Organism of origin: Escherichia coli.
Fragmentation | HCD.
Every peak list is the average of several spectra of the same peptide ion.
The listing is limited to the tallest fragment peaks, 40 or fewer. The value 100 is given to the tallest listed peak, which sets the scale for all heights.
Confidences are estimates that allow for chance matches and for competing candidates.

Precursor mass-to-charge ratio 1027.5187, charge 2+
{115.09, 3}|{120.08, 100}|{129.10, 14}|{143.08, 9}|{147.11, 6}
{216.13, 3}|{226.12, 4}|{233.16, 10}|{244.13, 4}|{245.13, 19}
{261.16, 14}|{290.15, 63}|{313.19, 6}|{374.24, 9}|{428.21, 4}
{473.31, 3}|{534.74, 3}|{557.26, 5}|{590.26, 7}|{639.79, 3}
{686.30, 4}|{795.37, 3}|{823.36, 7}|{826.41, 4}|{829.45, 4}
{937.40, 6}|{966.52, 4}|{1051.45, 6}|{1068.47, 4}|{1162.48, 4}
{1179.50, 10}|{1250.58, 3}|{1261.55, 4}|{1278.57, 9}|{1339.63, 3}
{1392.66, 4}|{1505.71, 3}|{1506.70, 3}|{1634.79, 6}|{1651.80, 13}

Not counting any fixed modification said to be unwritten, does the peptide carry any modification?
No, nothing to report.

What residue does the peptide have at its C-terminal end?
Lysine (K).

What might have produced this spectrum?
  AAFIPSKDEEHNNQVLNK, confident

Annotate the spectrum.
120.08 [Imm-F] | 290.15 [b3+] | 261.16 [y2+] | 129.10 [y1-H2O+] | 1651.80 [y14+] | 143.08 [b2+] | 374.24 [y3+] | 1634.79 [y14-NH3+] | 313.19 [internal-PSK] | 147.11 [y1+] | 557.26 [internal-PSKDE] | 244.13 [y2-NH3+] | 428.21 [internal-PSKD] | 829.45 [y7+] | 686.30 [internal-PSKDEE] | 826.41 [y14++] | 473.31 [y4+] | 216.13 [internal-SK] | 1339.63 [b12+] | 115.09 [a2+]

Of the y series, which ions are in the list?
y1, y2, y3, y4, y7 and y14.

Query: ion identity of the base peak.
That's Imm-F at m/z 120.08, in other words the immonium ion of phenylalanine.

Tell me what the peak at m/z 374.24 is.
At m/z 374.24: y3+, corresponding to the last 3 residues (LNK), charge 1+.